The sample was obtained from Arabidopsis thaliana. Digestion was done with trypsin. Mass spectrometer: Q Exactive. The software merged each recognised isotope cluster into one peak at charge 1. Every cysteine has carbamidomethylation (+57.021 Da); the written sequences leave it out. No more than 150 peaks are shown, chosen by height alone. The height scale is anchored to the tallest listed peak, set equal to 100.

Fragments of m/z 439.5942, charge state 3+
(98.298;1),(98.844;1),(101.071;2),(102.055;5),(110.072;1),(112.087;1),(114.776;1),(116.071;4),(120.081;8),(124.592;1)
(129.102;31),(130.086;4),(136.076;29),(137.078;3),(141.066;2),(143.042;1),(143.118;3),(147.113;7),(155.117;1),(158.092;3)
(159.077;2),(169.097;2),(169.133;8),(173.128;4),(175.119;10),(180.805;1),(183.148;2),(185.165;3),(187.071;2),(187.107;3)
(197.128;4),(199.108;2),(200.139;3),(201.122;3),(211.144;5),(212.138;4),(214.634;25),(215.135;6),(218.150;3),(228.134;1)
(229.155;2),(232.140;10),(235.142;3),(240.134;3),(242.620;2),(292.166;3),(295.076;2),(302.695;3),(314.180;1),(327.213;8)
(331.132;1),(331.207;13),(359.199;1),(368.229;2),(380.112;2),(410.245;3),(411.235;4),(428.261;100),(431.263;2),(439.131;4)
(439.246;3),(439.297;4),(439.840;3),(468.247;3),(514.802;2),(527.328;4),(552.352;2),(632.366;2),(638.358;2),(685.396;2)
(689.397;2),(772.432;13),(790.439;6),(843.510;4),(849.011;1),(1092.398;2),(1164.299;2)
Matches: {"YKIGGIGTVPVGR": 0.99}
Modifications: none | Molecular formula: C60H101N17O16 | Calculated monoisotopic mass: 1315.7612 Da | Precursor mass error: -0.3 ppm | Share of listed intensity explained: 61% | Bonds covered: 8 of 12 | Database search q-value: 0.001 | Measured neutral mass: 1315.761 Da | Stretches of unproven order: Y1-K2, I3-I6
Fragment assignments:
- y4, 428.261
- imm Y, 136.076
- y4(2+), 214.634
- y3, 331.207
- b8-H2O, 772.432
- y1, 175.119
- y2, 232.140
- int. VP-CO, 169.133
- b8, 790.439
- y4(2+) M+1, 215.135
- y4-NH3, 411.235
- int. VP, 197.128
- y5, 527.328
- int. TV-CO, 173.128
- int. TV, 201.122
- b2, 292.166
- y1-NH3, 158.092
- imm Y M+1, 137.078
- b6, 632.366
- b7, 689.397
- int. GT-H2O, 141.066
- y7, 685.396
- int. GT, 159.077
- imm R-NH3, 112.087
- y3-NH3, 314.180
- int. IGG, 228.134